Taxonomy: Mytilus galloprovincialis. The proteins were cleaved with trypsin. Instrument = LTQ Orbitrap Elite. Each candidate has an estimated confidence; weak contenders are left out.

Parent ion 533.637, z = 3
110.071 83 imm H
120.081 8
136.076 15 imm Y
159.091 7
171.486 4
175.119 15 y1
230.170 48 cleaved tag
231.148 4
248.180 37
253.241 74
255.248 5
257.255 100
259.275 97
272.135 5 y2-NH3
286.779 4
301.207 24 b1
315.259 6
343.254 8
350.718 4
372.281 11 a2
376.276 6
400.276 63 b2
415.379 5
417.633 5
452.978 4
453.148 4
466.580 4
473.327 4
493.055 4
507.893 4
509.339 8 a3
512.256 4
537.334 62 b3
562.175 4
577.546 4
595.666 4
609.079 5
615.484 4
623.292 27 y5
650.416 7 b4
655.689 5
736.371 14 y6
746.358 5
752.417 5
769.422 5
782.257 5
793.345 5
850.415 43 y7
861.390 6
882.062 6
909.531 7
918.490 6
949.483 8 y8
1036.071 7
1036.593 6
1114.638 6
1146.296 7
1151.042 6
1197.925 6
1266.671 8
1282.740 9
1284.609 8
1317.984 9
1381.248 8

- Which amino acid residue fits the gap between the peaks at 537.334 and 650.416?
  Spacing 113.082 -> leucine or isoleucine (L/I), residue mass 113.084.

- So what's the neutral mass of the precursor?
  1597.889 Da, which is the difference m/z − 1.00728 multiplied by 3.

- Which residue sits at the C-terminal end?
  Arginine [R].

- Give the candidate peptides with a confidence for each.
  [TMT6plex]-AVHLVNLGYNNR - 99%